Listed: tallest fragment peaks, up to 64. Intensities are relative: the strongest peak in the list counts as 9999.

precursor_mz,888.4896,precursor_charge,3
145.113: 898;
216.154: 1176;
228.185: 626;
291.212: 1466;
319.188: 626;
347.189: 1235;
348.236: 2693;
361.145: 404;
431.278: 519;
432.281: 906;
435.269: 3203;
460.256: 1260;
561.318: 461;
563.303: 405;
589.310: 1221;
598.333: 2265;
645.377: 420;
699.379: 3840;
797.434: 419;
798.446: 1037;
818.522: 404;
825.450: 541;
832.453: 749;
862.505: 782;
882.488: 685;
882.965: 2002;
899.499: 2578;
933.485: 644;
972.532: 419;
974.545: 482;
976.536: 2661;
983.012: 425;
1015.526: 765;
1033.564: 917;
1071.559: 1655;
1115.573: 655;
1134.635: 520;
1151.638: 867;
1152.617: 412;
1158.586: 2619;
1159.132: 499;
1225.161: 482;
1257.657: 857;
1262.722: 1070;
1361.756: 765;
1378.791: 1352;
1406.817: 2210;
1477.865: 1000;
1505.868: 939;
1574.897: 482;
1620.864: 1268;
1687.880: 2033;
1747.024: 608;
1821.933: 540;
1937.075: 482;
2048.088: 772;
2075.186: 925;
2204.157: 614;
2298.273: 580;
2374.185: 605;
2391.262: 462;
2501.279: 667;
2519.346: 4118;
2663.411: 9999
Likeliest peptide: [iTRAQ4plex]-AMLEK[iTRAQ4plex]DTGK[iTRAQ4plex]VSGDTVTYSGK[iTRAQ4plex] - almost certain
Elemental formula: C104[13C]12H195N27[15N]4O37S
Mass error: +5.1 ppm
Share of listed intensity explained: 53%
Bond coverage: 15 of 19
Observed mass: 2662.447 Da
Order not fixed by the main ion series: A1-M2, K5-D6, T7-K9
Fragment ions: y5+ 699.379; y3+ 435.269; y2+ 348.236; b6+ 976.536; y10+ 1158.586; y7+ 899.499; y4+ 598.333; b9+ 1406.817; y14+ 1687.880; b13++ 882.965; y9+ 1071.559; y1+ 291.212; b2+ 347.189; b4+ 589.310; y6+ 798.446; b10+ 1505.868; b16++ 1033.564; a3+ 432.281; y11+ 1257.657; b16-H2O+ 2048.088; parent-H2O+++ 882.488; b14++ 933.485; a2+ 319.188; y17+ 2204.157; b12++ 825.450; y18++ 1159.132; b11-H2O+ 1574.897; a4+ 561.318

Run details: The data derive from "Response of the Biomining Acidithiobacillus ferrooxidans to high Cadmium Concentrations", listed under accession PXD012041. The sample was sourced from Acidithiobacillus ferrooxidans ATCC 53993. The sample: strain: ATCC 53993; material: cells; itraq mix: control (114), adapted to 100 mM CdSO4 (115), 60 min shock in 75 mM CdSO4 (116). Proteins were subjected to digestion with trypsin. The experiment used TripleTOF 5600 as its mass spectrometer.